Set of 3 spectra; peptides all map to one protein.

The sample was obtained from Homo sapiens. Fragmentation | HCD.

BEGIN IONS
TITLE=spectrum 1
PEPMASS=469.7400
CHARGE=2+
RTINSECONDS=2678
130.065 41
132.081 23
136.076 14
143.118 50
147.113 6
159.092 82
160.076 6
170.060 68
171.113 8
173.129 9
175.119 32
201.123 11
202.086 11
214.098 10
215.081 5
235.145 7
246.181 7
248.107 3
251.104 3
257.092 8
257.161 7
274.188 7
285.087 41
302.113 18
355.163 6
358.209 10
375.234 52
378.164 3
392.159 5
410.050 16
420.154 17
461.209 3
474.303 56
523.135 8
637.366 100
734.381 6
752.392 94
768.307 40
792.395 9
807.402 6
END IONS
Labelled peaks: {"immonium Y": 136.08, "immonium W": 159.09, "internal VT-CO": 173.13, "y1": 175.12, "internal VT": 201.12, "y2-NH3": 257.16, "y2": 274.19, "b2": 302.11, "y3-NH3": 358.21, "y3": 375.23, "internal DYV": 378.16, "y4": 474.30, "y5": 637.37, "y6-H2O": 734.38, "y6": 752.39}
Leading candidate: WDYVTVR (confidence 0.99)

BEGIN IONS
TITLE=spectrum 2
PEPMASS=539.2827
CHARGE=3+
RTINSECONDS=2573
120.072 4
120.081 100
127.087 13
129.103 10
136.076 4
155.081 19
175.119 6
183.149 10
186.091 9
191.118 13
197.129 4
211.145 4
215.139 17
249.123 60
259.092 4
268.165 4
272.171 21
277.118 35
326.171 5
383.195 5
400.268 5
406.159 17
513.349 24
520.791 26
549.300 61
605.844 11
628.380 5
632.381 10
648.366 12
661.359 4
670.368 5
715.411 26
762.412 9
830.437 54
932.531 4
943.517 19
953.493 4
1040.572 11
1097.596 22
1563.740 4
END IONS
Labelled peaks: {"immonium F": 120.08, "internal GP-CO": 127.09, "internal GP": 155.08, "y1": 175.12, "internal PL-CO": 183.15, "internal PL": 211.15, "a2": 249.12, "internal EE": 259.09, "internal IGP": 268.17, "y2": 272.17, "b2": 277.12, "internal PLD": 326.17, "internal GPLD": 383.20, "y3": 400.27, "b3": 406.16, "y4": 513.35, "y9²⁺": 520.79, "y10²⁺": 549.30, "y11²⁺": 605.84, "y5": 628.38, "y12-H2O²⁺": 661.36, "y12²⁺": 670.37, "y6": 715.41, "y7": 830.44, "y8": 943.52, "y9": 1040.57, "y10": 1097.60}
Leading candidate: FEEIGPLDSDLKPR (confidence 0.99)

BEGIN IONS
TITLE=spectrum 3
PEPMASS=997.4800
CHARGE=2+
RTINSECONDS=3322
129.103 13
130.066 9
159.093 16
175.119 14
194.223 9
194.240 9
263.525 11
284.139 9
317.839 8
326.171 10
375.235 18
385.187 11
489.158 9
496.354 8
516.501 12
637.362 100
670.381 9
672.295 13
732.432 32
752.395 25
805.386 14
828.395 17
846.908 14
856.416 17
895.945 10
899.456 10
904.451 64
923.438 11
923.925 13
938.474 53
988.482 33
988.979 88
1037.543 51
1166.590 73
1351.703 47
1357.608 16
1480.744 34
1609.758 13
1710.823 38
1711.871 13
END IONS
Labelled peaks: {"immonium W": 159.09, "y1": 175.12, "b2": 284.14, "y3": 375.24, "b3": 385.19, "y5": 637.36, "y6": 752.40, "b7": 828.40, "y14-H2O²⁺": 846.91, "y15²⁺": 904.45, "y7": 938.47, "precursor-H2O²⁺": 988.48, "precursor-NH3²⁺": 988.98, "y8": 1037.54, "y9": 1166.59, "y11": 1351.70, "b11": 1357.61, "y12": 1480.74, "y14": 1710.82}
Leading candidate: WPTEEGKEVWDYVTVR (confidence 0.90)

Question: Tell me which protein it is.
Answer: Retinoid-inducible serine carboxypeptidase (SCPEP1, Q9HB40).

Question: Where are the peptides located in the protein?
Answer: WPTEEGKEVWDYVTVR (31-46), WDYVTVR (40-46), FEEIGPLDSDLKPR (88-101).

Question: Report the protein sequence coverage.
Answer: 7% coverage, from 30 of 452 residues.